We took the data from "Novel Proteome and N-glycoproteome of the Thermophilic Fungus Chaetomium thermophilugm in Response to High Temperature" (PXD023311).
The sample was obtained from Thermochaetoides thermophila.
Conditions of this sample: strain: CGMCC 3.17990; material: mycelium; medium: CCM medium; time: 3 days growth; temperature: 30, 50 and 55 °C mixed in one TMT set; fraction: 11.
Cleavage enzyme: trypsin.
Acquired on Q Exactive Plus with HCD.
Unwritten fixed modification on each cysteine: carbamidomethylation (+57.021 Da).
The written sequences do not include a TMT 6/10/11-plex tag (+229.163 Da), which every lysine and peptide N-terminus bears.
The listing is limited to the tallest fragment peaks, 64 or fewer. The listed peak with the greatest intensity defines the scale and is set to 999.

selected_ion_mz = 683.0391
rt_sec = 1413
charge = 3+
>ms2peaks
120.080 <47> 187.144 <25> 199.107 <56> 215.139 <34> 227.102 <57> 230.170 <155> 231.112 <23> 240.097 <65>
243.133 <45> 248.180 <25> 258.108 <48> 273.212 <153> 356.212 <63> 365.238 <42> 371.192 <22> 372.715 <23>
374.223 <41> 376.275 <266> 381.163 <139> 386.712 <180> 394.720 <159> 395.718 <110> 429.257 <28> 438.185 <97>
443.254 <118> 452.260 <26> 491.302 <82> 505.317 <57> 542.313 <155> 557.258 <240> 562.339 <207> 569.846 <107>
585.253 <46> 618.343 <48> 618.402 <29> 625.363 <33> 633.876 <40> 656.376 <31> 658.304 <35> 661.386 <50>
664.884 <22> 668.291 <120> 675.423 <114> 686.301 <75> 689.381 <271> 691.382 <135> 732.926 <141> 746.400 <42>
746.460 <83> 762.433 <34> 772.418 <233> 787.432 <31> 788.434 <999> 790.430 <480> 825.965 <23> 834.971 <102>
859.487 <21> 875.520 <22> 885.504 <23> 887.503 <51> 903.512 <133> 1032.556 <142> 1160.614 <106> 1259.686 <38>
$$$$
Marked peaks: 376.28 y(1) +K, 491.30 y(2) +D, 562.34 y(3) +A, 691.38 y(4) +E, 788.43 y(5) +P, 394.72 y(5)++, 887.50 y(6) +V, 374.22 b(2) +GS, 542.31 b(4) +PA, 689.38 b(5) +F, 790.43 b(6) +T, 903.51 b(7) +I, 1032.56 b(8) +E, 1160.61 b(9) +Q, 1259.69 b(10) +V, 356.21 b(2)-H2O, 772.42 b(6)-H2O, 885.50 b(7)-H2O, 661.39 a(5), 762.43 a(6), 875.52 a(7), 187.14 internal-TI-CO, 199.11 internal-PE-CO, 215.14 internal-TI, 227.10 internal-PE, 240.10 internal-EQ-H2O, 243.13 internal-IE, 258.11 internal-EQ, 371.19 internal-IEQ, 120.08 immonium F, 230.17 whole tag
Assignment: GSPAFTIEQVPEADK, confident, 99%
Molecular formula: C86[13C]8H149N19[15N]2O29
Mass error: -4.1 ppm
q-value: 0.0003
Species: Chaetomium thermophilum